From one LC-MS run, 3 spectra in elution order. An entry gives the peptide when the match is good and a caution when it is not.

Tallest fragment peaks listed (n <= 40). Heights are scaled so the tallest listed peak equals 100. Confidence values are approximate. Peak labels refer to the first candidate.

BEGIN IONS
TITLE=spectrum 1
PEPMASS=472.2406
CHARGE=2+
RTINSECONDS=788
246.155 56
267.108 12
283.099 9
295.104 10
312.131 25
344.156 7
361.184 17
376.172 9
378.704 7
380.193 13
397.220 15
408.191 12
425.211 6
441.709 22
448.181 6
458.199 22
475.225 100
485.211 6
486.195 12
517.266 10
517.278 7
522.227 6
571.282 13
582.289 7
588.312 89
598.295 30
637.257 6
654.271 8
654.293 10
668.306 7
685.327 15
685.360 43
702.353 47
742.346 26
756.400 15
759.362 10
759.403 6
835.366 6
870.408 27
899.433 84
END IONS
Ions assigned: no assignments
Proposed peptides: not identified

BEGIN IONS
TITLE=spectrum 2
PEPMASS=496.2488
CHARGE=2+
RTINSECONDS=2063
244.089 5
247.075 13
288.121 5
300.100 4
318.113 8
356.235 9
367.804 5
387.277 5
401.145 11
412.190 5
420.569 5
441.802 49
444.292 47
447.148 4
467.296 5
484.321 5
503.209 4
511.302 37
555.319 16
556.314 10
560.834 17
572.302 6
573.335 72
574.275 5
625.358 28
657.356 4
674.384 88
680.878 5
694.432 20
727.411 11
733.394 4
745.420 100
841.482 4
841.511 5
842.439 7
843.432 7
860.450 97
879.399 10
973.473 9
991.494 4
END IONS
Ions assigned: no assignments
Proposed peptides: unknown

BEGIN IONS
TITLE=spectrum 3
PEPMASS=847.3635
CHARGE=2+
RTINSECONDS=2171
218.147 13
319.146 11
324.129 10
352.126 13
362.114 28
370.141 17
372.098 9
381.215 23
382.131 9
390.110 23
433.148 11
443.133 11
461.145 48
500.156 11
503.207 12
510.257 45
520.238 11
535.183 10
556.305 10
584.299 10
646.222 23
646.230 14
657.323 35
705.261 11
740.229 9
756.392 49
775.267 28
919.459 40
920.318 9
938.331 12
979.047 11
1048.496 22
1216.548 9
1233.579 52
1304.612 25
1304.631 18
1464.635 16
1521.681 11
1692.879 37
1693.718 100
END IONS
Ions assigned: no assignments
Proposed peptides: no peptide assigned

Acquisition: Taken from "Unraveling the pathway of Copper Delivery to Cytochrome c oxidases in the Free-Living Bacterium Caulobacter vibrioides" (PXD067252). The specimen is from Caulobacter vibrioides NA1000. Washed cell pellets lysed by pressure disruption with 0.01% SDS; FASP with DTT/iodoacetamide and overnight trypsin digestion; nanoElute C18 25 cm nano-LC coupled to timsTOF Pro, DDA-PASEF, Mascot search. Conditions of this sample: strain: NA1000; material: whole cells. Cleavage enzyme: trypsin. The mass spectrometer was timsTOF Pro.